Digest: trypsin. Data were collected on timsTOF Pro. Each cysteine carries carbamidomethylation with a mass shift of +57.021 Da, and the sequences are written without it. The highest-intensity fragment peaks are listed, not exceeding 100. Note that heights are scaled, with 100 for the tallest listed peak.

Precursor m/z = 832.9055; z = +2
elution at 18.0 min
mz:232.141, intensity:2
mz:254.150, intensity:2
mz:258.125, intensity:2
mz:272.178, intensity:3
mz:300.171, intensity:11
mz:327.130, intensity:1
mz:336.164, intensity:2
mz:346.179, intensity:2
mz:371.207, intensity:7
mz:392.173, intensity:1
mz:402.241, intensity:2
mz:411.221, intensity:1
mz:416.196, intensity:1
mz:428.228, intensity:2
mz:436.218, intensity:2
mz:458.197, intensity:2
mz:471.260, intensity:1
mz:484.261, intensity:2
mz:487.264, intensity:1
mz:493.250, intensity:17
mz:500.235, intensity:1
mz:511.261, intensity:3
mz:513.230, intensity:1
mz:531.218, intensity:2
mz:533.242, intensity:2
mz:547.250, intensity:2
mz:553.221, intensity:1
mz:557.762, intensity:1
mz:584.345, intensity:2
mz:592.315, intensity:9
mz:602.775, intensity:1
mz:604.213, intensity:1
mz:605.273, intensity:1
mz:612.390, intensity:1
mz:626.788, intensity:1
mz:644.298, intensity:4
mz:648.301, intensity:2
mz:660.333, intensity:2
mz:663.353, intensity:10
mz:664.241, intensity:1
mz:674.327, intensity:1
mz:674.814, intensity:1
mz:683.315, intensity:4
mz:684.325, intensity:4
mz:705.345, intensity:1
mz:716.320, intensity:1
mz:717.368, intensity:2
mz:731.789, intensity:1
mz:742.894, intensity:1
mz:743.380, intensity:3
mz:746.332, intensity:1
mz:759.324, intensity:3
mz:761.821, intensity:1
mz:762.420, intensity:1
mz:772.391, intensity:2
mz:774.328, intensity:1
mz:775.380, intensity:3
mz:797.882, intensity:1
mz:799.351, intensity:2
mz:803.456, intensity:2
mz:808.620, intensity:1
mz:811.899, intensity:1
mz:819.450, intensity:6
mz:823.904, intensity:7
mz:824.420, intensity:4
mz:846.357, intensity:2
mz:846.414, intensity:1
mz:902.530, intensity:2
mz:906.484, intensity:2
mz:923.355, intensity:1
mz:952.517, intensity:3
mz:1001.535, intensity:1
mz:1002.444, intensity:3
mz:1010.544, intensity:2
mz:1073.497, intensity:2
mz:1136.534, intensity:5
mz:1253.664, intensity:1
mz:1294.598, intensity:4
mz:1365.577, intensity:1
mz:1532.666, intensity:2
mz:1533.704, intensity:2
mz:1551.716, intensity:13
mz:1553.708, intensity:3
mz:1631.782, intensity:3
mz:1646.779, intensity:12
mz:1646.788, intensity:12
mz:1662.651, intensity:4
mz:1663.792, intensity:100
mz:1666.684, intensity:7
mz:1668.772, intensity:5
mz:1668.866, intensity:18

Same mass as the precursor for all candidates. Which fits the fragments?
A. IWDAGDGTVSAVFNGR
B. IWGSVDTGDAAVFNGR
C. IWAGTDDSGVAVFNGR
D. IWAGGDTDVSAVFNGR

C, peptide IWAGTDDSGVAVFNGR. Series b and y, matched ions: 10 for A, 10 for B, 21 for C and 13 for D.

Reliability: 99%
Peak labels:
* 232.141 = y2
* 346.179 = y3
* 493.250 = y4
* 592.315 = y5
* 663.353 = y6
* 762.420 = y7
* 819.450 = y8
* 906.484 = y9
* 511.261 = y10 2+
* 1136.534 = y11
* 1294.598 = y13
* 683.315 = y14 2+
* 1551.716 = y15
* 300.171 = b2
* 371.207 = b3
* 428.228 = b4
* 644.298 = b6
* 759.324 = b7
* 846.357 = b8
* 1002.444 = b10
* 1073.497 = b11
* 674.327 = y14-H2O 2+
* 674.814 = y14-NH3 2+
* 1533.704 = y15-H2O
* 272.178 = a2
* 823.904 = precursor-H2O 2+